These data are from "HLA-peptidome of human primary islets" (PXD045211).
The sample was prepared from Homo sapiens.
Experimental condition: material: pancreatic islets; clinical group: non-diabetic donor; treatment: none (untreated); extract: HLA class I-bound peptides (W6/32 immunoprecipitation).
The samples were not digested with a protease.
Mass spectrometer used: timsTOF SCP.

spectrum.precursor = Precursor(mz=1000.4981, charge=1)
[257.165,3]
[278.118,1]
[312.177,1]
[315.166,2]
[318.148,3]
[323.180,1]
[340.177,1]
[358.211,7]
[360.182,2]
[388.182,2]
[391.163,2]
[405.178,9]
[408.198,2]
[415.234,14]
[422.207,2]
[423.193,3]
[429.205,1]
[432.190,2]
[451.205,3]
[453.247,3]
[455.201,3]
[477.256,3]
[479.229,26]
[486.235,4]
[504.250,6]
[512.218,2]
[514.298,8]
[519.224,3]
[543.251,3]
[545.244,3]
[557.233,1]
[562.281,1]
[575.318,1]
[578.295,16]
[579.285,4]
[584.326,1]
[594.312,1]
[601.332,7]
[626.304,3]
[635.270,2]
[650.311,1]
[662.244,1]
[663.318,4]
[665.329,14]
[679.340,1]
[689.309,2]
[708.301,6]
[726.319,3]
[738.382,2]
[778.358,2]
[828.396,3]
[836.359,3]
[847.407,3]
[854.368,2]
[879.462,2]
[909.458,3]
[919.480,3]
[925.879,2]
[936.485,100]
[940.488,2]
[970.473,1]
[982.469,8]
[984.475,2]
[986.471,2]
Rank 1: ATYSVGM(ox)QK
P(correct): 0.99
Next best: nothing close
Modified residues: oxidation on M7
Elemental formula: C42H69N11O15S
Calculated monoisotopic mass: 999.4695 Da
Error: +21.3 ppm
Explained intensity: 74%
Backbone bonds with an ion: 7 of 8
Residues the ladder does not order: A1-T2
Fragment assignments: 257.17 -> y2-H2O; 358.21 -> y3-CH4SO; 391.16 -> int(SVGM(ox)); 405.18 -> b4-H2O; 415.23 -> y4-CH4SO; 422.21 -> y3; 423.19 -> b4; 432.19 -> int(VGM(ox)Q); 479.23 -> y4; 504.25 -> b5-H2O; 514.30 -> y5-CH4SO; 578.30 -> y5; 579.29 -> b6; 601.33 -> y6-CH4SO; 665.33 -> y6; 708.30 -> b7-H2O; 726.32 -> b7; 828.40 -> y7; 836.36 -> b8-H2O; 854.37 -> b8; 936.49 -> precursor-CH4SO; 982.47 -> precursor-H2O